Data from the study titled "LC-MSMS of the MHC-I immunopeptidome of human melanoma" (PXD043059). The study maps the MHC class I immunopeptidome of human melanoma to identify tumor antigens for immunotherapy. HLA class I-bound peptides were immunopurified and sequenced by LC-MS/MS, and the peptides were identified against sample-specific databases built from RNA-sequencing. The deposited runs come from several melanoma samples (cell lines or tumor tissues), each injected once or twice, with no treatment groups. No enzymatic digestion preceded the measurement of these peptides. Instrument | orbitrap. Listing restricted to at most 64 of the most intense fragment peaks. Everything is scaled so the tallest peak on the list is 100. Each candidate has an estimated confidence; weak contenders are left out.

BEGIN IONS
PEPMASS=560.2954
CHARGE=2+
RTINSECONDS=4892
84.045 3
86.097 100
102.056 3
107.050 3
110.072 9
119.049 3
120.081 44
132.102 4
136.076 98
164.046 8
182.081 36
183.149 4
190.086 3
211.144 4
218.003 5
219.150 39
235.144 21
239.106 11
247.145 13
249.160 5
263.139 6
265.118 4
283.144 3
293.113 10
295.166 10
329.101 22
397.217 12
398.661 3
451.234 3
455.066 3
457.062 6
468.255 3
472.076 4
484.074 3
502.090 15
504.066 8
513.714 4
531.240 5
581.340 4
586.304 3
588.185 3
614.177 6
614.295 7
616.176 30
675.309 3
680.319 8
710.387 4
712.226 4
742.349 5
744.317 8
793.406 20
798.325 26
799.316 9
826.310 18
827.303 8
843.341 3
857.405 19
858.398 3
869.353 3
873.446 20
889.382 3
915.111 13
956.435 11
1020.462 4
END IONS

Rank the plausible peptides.
VFYELAHQL
Estimated confidence: very strong, 99%

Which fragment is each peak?
  86.097 imm L/I
  136.076 imm Y
  120.081 imm F
  219.150 a2
  873.446 y7
  247.145 b2
  397.217 y3
  293.113 int YE
  110.072 imm H
  581.340 y5
  132.102 y1
  710.387 y6
  265.118 int YE-CO
  468.255 y4
  102.056 imm E
  84.045 imm E-H2O
  451.234 y4-NH3

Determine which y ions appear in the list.
y1, y3, y4, y5, y6 and y7.

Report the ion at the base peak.
The annotation at m/z 86.097 is imm L/I, which stands for the immonium ion of leucine or isoleucine.

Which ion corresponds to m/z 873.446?
m/z 873.446 is y7: the last 7 residues (YELAHQL), charge 1+.

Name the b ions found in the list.
b2.